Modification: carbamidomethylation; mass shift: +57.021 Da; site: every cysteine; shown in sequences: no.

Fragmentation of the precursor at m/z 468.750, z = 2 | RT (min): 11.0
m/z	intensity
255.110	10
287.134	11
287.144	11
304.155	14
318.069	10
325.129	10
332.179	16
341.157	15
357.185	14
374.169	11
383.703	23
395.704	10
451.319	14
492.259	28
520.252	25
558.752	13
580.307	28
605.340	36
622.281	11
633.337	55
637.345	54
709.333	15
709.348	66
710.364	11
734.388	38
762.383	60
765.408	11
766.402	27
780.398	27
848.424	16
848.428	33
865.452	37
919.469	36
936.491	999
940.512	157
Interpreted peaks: 287.134 -> y2-NH3+ | 357.185 -> b3+ | 492.259 -> a4+ | 520.252 -> b4+ | 580.307 -> y4+ | 605.340 -> a5+ | 633.337 -> b5+ | 709.348 -> y5+ | 734.388 -> a6+ | 762.383 -> b6+ | 848.428 -> y6-NH3+ | 865.452 -> y6+ | 936.491 -> precursor+
Best hit: AREYLER
ID confidence: confident
Modified residues: none
Molecular formula: C40H65N13O13
Monoisotopic mass: 935.4825 Da
Explained intensity: 73%
Backbone bonds with an ion: 6 of 6
Protein match: Transcription termination/antitermination protein NusA (nusA, Q57AA2)
Observed mass: 935.485 Da
Stretches of unproven order: none

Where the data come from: The analysed material came from Brucella abortus. The sample: material: cell lysate; extract: Strep-tag affinity pull-down of MpcA (MagStrep XT beads). Enzyme: trypsin. Run on timsTOF Pro.